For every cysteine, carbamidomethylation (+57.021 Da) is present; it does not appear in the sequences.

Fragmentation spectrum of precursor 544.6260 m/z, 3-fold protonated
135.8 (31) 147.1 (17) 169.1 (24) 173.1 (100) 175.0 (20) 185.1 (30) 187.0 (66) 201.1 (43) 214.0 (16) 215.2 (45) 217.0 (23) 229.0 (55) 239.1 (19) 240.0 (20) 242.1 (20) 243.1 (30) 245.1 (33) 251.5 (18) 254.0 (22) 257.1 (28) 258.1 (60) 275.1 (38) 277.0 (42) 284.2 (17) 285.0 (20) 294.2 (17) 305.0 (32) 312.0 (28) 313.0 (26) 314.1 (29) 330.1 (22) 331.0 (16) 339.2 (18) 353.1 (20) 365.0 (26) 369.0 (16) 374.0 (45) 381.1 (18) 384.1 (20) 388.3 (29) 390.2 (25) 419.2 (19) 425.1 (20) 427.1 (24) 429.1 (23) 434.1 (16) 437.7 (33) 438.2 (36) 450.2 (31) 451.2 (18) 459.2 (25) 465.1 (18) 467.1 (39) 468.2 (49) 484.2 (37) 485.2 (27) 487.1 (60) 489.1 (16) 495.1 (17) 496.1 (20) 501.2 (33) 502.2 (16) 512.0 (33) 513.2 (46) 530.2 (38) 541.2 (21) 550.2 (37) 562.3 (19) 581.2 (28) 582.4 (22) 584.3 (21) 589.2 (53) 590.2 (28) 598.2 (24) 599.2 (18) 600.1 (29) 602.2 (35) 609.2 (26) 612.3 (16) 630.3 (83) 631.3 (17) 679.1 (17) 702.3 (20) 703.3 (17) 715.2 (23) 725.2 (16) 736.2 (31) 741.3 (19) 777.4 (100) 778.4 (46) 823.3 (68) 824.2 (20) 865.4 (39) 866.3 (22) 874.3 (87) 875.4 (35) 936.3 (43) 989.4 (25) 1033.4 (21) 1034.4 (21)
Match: SLNNTLDPFELIQK
Match probability: 0.99
Other possibilities: none close
Modifications: none | Share of listed intensity explained: 28% | Backbone bonds with an ion: 11 of 13 | Source protein: Methionine--tRNA ligase (metG, Q114L1) | Residues: 311-324 | Precursor neutral mass: 1630.856 Da
Identified fragments: y(1) 147.1, a(2) 173.1, b(2) 201.1, y(2)-H2O 257.1, y(2) 275.1, y(3) 388.3, b(4) 429.1, y(7)++ 438.2, y(8)++ 495.1, y(4) 501.2, b(5) 530.2, y(10)++ 602.2, y(5)-H2O 612.3, y(5) 630.3, y(5) iso1 631.3, y(6) 777.4, y(6) iso1 778.4, y(7) 874.3, y(7) iso1 875.4, y(8) 989.4

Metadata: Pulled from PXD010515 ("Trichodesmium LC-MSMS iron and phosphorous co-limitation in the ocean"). The sample comes from Trichodesmium erythraeum IMS101. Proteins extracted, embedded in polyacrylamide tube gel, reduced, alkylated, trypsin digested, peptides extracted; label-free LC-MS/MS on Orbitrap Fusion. Recorded for this sample: strain: IMS101. For digestion, trypsin was used. The mass spectrometer used for acquisition was Orbitrap Fusion. The fragment scans are low resolution (about ±0.5 m/z).